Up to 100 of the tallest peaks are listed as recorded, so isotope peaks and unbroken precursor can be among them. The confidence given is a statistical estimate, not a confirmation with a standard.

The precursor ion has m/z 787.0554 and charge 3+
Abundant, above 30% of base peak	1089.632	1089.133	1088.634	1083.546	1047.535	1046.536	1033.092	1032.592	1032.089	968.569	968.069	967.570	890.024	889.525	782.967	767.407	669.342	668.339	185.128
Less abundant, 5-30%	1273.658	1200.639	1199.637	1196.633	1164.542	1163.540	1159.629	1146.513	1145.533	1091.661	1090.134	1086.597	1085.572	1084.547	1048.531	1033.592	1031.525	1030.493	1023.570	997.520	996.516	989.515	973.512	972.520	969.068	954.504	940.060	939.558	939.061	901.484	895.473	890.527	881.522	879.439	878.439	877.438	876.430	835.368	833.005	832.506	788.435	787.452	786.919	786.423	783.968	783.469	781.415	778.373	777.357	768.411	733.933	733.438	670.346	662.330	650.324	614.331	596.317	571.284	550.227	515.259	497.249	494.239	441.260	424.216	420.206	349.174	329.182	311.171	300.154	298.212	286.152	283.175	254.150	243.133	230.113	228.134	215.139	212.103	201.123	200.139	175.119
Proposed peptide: AGTVWVNSYNALSTQVPFGGYK
P(correct): 0.90
Mods: none
Molecular formula: C109H159N27O32
Monoisotopic mass: 2358.1644 Da
Precursor mass error: -8.5 ppm
Species: Nasonia vitripennis
Order taken from the database: A1-T3, N7-A11, G19-K22
Peak annotations: y6 at 668.339 | y6 13C at 669.342 | y10 at 1083.546 | y7 at 767.407 | y10 13C at 1084.547 | b3 at 230.113 | b11 at 1163.540 | y9 at 996.516 | b4-18 at 311.171 | y7 13C at 768.411 | b3-18 at 212.103 | y8 at 895.473 | b11 13C at 1164.542 | b4 at 329.182 | y4 at 424.216 | b6-18 at 596.317 | y6 13C2 at 670.346 | b6 at 614.331 | b5 at 515.259 | y9 13C at 997.520 | b11-17 at 1146.513 | b11-18 at 1145.533 | b5-18 at 497.249 | y11 at 1196.633 | y5 at 571.284 | y5(2+) at 286.152

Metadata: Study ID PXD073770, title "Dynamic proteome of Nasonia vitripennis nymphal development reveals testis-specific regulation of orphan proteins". Biological source: Nasonia vitripennis. The enzyme used for digestion was trypsin. Data acquired on Q Exactive HF.